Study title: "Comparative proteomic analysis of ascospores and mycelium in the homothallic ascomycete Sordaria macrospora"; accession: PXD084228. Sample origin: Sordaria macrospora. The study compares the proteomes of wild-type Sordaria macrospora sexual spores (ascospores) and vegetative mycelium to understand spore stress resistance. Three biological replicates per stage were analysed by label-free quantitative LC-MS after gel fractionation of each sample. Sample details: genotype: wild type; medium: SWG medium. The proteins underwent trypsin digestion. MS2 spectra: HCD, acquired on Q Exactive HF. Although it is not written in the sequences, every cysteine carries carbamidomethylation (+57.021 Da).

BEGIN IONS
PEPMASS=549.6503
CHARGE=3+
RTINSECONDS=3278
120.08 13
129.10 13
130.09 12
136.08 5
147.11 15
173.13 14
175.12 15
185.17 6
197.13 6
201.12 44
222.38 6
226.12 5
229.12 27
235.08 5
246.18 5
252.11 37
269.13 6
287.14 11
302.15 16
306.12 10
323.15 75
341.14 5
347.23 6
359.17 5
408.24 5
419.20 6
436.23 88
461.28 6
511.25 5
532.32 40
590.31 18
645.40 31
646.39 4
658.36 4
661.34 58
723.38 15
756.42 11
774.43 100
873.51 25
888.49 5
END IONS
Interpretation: NHAIPGALVELANTVK
Reliability: near certain
Modifications: none
Molecular formula: C73H123N21O22
Explained intensity: 86%
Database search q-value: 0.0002
Protein match: Pyruvate decarboxylase (SMACR_04539, A0A8S8ZR47)
Protein's organism: Sordaria macrospora
Fragment annotation: y1 147.11 | y2 246.18 | y3 347.23 | y4 461.28 | y5 532.32 | y6 645.40 | b2 252.11 | b3 323.15 | b4 436.23 | b6 590.31 | b7 661.34 | b8 774.43 | b9 873.51 | y1-H2O 129.10 | y1-NH3 130.09 | b2-NH3 235.08 | b3-NH3 306.12 | b4-NH3 419.20 | b8-H2O 756.42 | a4 408.24 | internal-TV-CO 173.13 | internal-TV 201.12 | internal-PGA 226.12 | internal-VE 229.12 | internal-ANT-H2O 269.13 | internal-ANT 287.14